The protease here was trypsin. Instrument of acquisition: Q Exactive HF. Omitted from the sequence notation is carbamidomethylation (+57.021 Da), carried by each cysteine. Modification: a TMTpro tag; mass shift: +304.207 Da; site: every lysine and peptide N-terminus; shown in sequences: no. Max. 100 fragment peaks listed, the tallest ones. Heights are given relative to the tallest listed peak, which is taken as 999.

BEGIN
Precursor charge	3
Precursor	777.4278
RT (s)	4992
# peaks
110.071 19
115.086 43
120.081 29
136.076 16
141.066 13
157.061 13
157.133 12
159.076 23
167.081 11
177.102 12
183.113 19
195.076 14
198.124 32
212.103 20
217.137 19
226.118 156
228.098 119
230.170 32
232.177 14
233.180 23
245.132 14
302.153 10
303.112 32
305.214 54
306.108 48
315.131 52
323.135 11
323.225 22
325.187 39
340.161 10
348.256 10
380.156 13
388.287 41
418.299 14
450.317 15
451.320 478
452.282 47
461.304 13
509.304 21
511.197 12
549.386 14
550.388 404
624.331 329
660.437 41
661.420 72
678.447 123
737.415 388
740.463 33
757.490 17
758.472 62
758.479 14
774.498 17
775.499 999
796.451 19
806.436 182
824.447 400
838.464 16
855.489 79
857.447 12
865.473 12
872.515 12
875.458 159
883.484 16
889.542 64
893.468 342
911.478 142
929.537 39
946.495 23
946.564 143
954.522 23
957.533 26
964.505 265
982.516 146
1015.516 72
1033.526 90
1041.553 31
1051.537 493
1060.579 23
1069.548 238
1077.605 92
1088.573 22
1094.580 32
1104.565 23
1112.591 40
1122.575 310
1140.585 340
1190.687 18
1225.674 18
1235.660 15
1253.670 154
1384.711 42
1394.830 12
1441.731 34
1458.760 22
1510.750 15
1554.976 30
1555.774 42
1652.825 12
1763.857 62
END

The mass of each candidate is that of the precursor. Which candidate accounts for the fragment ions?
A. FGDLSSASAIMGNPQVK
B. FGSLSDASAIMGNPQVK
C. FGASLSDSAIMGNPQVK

FGDLSSASAIMGNPQVK, labeled A.

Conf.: near certain
Fragment ions:
imm F	120.081
SA-H2O internal	141.066
SA internal	159.076
PQ-CO internal	198.124
NP internal	212.103
IM-CO internal	217.137
PQ internal	226.118
IM internal	245.132
IMG internal	302.153
MGN internal	303.112
tag ion	305.214
PQV internal	325.187
NPQ internal	340.161
y1	451.320
b1	452.282
b2	509.304
y2	550.388
b3	624.331
y3-H2O	660.437
y3-NH3	661.420
y3	678.447
b4	737.415
y4-H2O	757.490
y4-NH3	758.472
y4	775.499
a5	796.451
b5-H2O	806.436
b5	824.447
y5-NH3	872.515
a6	883.484
y5	889.542
b6-H2O	893.468
b6	911.478
y6-NH3	929.537
y6	946.564
a7	954.522
b7-H2O	964.505
b7	982.516
a8	1041.553
b8-H2O	1051.537
y7-NH3	1060.579
b8	1069.548
y7	1077.605
a9	1112.591
b9-H2O	1122.575
b9	1140.585
y8	1190.687
a10	1225.674
b10-H2O	1235.660
b10	1253.670
b11	1384.711
b12	1441.731
b13	1555.774
b14	1652.825
b15-NH3	1763.857